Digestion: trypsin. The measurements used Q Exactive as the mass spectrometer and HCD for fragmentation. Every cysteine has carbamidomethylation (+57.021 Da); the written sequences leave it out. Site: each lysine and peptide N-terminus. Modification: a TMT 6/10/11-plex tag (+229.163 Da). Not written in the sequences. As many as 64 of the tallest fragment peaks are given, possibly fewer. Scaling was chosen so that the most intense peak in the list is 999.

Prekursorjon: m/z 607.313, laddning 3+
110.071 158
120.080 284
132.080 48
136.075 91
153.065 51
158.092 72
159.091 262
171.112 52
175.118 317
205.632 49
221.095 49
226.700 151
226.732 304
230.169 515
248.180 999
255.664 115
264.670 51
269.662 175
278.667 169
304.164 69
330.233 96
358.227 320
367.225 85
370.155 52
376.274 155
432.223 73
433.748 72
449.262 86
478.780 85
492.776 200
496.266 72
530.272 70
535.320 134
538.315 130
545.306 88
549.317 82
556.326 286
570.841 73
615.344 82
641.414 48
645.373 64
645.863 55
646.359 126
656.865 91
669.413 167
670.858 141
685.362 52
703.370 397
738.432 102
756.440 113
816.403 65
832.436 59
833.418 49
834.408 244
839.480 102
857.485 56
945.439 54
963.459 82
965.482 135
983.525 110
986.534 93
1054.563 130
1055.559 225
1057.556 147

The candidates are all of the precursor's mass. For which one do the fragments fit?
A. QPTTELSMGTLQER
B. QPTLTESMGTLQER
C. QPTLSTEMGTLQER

Answer: C (QPTLSTEMGTLQER). b and y ions that find a matching peak: 10 for A, 11 for B and 14 for C.

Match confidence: very high
What each peak is: 158.092 [y1-17], 175.118 [y1], 230.169 [intact tag], 304.164 [y2], 330.233 [a1], 358.227 [b1], 432.223 [y3], 538.315 [b3-18], 545.306 [y4], 556.326 [b3], 641.414 [a4], 646.359 [y5], 669.413 [b4], 685.362 [y6-18], 703.370 [y6], 738.432 [b5-18], 756.440 [b5], 816.403 [y7-18], 834.408 [y7], 839.480 [b6-18], 857.485 [b6], 945.439 [y8-18], 963.459 [y8], 986.534 [b7]